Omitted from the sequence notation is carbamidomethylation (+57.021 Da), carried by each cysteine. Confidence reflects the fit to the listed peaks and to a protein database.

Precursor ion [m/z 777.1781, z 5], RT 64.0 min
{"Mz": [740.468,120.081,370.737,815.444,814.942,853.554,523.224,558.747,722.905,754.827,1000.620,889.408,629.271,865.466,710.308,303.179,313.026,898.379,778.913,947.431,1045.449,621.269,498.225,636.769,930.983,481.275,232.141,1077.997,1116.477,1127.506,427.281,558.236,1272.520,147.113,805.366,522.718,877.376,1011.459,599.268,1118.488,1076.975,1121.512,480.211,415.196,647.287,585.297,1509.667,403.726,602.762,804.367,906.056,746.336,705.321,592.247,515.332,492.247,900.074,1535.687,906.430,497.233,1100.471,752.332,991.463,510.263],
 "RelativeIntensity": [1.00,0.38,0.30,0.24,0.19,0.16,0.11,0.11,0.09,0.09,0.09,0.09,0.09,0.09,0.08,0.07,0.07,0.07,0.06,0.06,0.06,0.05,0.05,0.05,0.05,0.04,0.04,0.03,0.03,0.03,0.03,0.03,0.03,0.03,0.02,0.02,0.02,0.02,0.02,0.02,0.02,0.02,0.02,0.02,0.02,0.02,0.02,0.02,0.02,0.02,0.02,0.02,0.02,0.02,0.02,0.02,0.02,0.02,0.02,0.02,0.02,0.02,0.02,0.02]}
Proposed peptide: MLDNFYNFASSFAVSQAQMTPSPSEMFIPANVVLK
Match confidence: good
Calculated monoisotopic mass: 3880.8514 Da
Backbone bonds with an ion: 12 of 34
Protein: Protein Hikeshi (HIKESHI, Q53FT3)
Residues: 145-179
Stretches of unproven order: M1-F5, Y6-N7, S10-Q18, P21-S22, P23-M26, P29-L34
Peaks accounted for: 120.081 imm(F) | 147.113 y1 | 370.737 y7 2+ | 415.196 SQAQ internal | 427.281 y8 2+ | 481.275 PANVV internal | 592.247 PSEMF internal | 621.269 b5 | 722.905 y13 2+ | 740.468 y7 | 814.942 y15 2+ | 815.444 y15 2+ isotope | 853.554 y8 | 865.466 y16 2+ | 898.379 b7 | 930.983 y17 2+ | 1000.620 y9 | 1045.449 b8 | 1116.477 b9

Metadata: The origin of the sample is Homo sapiens. Enzyme: trypsin. Fragmentation technique: HCD.